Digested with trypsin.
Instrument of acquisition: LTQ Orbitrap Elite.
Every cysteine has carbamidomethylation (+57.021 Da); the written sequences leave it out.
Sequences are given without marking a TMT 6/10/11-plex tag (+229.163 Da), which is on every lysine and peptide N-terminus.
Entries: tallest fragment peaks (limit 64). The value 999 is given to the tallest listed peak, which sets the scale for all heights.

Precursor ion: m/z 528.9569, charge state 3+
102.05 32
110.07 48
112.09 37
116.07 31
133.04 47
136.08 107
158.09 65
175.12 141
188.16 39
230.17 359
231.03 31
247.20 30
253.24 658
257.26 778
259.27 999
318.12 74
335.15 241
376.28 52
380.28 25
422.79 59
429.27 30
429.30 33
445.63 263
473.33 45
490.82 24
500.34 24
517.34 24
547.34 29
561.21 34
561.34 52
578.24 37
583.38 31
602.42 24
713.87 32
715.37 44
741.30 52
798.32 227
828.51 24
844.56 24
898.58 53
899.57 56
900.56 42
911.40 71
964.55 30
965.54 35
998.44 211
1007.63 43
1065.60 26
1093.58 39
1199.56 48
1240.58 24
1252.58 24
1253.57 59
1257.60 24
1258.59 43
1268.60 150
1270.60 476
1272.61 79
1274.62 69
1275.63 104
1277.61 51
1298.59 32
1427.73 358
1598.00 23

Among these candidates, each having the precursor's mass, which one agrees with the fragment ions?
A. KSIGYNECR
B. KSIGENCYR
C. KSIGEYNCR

(A)
Counting the matched b and y ions gives 11 for A, 7 for B and 8 for C.

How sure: very strong, 99%
Matched peaks: {"intact tag": 230.17, "y2": 335.15, "y6": 798.32, "y8": 998.44, "y1": 175.12, "imm(Y)": 136.08, "y2-NH3": 318.12, "y7": 911.40, "y1-NH3": 158.09, "b4²⁺": 422.79, "b6²⁺": 561.34, "y5": 741.30, "imm(C(cam))": 133.04, "b5": 1007.63, "y4": 578.24, "imm(R-NH3)": 112.09, "y4-NH3": 561.21, "imm(E)": 102.05, "b4": 844.56}